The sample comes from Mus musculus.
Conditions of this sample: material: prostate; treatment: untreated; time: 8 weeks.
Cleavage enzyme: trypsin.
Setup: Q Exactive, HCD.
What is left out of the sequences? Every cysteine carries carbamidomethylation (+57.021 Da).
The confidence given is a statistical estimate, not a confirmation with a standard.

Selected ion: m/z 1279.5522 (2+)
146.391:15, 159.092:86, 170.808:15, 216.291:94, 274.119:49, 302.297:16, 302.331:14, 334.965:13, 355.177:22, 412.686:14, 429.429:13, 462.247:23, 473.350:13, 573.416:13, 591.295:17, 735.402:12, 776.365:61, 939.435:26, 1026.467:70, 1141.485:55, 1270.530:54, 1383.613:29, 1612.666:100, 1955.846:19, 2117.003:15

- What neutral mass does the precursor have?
  2557.090 Da [(m/z − 1.00728) × 2].

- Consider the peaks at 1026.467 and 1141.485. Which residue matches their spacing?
  Peak-to-peak difference 115.018; matches aspartate (D), residue mass 115.027.

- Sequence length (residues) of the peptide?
  It has 21 residues.

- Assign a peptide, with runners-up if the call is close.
  VSWETDDINDLEDSYGQEWTR [high]

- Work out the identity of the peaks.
  159.092  Imm-W
274.119  int SW
355.177  b3-H2O
462.247  y3
591.295  y4
776.365  y6
939.435  y7
1026.467  y8
1141.485  y9
1270.530  y10
1383.613  y11
1612.666  y13
1955.846  y16

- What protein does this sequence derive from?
  Potassium-transporting ATPase alpha chain 2 (Atp12a, Q9Z1W8), residues 899 to 919.

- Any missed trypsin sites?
  It has none.